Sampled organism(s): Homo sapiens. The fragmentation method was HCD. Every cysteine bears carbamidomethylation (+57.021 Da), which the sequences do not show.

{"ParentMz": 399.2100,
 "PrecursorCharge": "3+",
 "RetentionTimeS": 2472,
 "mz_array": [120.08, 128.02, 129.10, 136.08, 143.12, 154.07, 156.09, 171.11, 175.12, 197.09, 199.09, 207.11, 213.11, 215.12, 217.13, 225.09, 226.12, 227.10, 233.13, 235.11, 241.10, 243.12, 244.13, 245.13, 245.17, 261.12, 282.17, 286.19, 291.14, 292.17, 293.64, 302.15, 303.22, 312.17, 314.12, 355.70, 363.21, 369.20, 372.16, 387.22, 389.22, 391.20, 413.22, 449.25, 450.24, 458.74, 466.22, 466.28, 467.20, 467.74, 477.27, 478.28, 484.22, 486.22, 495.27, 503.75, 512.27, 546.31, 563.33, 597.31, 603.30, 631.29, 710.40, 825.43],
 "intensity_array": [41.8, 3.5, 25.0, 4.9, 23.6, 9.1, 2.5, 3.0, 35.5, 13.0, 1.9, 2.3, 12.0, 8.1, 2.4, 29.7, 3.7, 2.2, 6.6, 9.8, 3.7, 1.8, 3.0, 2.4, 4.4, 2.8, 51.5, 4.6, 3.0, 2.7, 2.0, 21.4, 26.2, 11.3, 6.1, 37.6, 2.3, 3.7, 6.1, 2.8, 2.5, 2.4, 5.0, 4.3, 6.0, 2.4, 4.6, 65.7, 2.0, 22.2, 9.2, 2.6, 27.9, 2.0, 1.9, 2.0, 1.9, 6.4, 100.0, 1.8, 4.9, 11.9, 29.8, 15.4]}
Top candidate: ELQDFPYKR (confident, 99%)
Mods: none | Elemental formula: C55H82N14O16 | Error: +4.0 ppm | Matched intensity: 58% | Protein: Protein-arginine deiminase type-3 (PADI3, Q9ULW8) | Protein positions: 375-383 | Species: Homo sapiens | Order taken from the database: E1-Q3
Assignments: 120.08 is imm F; 136.08 is imm Y; 175.12 is y1; 217.13 is FP-CO internal; 233.13 is PY-CO internal; 245.13 is FP internal; 261.12 is PY internal; 282.17 is y4++; 286.19 is y2-NH3; 292.17 is YK internal; 303.22 is y2; 355.70 is y5++; 389.22 is PYK internal; 413.22 is y6++; 449.25 is y3-NH3; 466.28 is y3; 486.22 is b4; 546.31 is y4-NH3; 563.33 is y4; 710.40 is y5; 825.43 is y6